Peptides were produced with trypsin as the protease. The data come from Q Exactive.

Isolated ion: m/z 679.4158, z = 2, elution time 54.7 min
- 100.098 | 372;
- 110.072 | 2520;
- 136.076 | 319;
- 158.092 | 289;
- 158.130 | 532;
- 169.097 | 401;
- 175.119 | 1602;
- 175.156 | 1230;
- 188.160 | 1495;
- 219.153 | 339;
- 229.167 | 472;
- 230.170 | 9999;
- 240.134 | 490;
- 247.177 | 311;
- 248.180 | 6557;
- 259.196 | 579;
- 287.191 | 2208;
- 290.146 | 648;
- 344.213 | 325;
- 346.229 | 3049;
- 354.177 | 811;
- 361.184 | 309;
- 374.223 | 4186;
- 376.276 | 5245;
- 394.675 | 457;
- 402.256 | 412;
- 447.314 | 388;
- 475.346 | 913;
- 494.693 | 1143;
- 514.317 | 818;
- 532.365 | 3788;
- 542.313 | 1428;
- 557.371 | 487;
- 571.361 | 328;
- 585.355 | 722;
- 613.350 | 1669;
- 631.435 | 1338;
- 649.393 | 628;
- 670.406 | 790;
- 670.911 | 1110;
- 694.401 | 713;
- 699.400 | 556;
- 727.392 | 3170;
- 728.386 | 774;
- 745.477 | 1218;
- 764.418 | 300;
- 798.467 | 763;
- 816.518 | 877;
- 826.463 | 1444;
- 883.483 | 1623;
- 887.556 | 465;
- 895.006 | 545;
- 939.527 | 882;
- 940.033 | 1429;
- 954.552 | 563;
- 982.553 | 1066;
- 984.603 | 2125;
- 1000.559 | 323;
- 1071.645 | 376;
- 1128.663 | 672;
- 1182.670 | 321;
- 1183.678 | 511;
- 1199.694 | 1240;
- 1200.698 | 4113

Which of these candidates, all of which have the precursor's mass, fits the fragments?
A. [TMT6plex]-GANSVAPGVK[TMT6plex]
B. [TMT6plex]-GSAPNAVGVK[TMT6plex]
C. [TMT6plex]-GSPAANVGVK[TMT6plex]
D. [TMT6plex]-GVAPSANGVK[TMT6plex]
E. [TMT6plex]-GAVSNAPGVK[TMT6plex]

[TMT6plex]-GSPAANVGVK[TMT6plex] (C).

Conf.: very strong
Fragment matches:
- whole tag, 230.17
- y1, 376.28
- b2, 374.22
- y3, 532.37
- b6, 727.39
- a2, 346.23
- b1, 287.19
- y8, 984.60
- b5, 613.35
- b8, 883.48
- b7, 826.46
- b4, 542.31
- y4, 631.44
- y5, 745.48
- precursor-H2O++ isotope, 670.91
- b9, 982.55
- y2, 475.35
- y6, 816.52
- a4, 514.32
- int. PAAN, 354.18
- precursor-H2O++, 670.41
- a7, 798.47
- a5, 585.36
- a1, 259.20
- a9, 954.55
- a6, 699.40
- int. PAA, 240.13
- y7, 887.56
- int. PA, 169.10
- y9, 1071.65